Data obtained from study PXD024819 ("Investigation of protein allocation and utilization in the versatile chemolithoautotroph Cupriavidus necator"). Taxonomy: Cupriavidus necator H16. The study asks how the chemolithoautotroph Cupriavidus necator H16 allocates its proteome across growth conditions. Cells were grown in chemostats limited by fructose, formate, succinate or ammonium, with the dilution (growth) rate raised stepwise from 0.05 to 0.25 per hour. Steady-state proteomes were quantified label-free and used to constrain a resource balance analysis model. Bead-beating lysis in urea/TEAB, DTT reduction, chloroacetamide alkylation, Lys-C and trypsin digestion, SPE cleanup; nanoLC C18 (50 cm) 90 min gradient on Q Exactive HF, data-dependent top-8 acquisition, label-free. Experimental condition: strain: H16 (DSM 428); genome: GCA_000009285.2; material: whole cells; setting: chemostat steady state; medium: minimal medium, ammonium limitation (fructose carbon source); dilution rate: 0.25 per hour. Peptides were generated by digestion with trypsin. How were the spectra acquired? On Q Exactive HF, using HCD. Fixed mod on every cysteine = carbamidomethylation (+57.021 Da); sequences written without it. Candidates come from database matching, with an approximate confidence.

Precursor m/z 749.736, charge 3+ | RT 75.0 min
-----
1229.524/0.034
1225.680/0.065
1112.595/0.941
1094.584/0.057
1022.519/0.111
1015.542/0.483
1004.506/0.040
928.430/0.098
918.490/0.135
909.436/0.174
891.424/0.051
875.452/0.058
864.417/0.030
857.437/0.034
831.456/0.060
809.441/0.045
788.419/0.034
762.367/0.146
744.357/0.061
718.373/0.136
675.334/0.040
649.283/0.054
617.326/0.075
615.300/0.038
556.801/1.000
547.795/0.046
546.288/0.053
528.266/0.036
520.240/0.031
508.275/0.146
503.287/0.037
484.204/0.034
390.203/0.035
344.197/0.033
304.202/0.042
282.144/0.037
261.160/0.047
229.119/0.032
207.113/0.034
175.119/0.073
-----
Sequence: FSN(+0.98)AVEIFILPPSLTALEER 90%
Elemental formula: C104H163N23O32
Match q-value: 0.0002
Protein match: Guanylate kinase (gmk, Q0KD23)
Taxon: Cupriavidus necator
Marked peaks:
-----
1229.524/0.034 [none]
1225.680/0.065 [y(11)]
1112.595/0.941 [y(10)]
1094.584/0.057 [y(10)-H2O]
1022.519/0.111 [b(9)]
1015.542/0.483 [y(9)]
1004.506/0.040 [b(9)-H2O]
928.430/0.098 [none]
918.490/0.135 [y(8)]
909.436/0.174 [b(8)]
891.424/0.051 [b(8)-H2O]
875.452/0.058 [none]
864.417/0.030 [none]
857.437/0.034 [none]
831.456/0.060 [y(7)]
809.441/0.045 [none]
788.419/0.034 [none]
762.367/0.146 [b(7)]
744.357/0.061 [b(7)-H2O]
718.373/0.136 [y(6)]
675.334/0.040 [none]
649.283/0.054 [b(6)]
617.326/0.075 [y(5)]
615.300/0.038 [none]
556.801/1.000 [y(10) 2+]
547.795/0.046 [y(10)-H2O 2+]
546.288/0.053 [y(4)]
528.266/0.036 [none]
520.240/0.031 [b(5)]
508.275/0.146 [y(9) 2+]
503.287/0.037 [int(EIFI)]
484.204/0.034 [none]
390.203/0.035 [int(EIF)]
344.197/0.033 [none]
304.202/0.042 [none]
282.144/0.037 [int(PPS)]
261.160/0.047 [int(IF)]
229.119/0.032 [int(VE)]
207.113/0.034 [a(2)]
175.119/0.073 [y(1)]
-----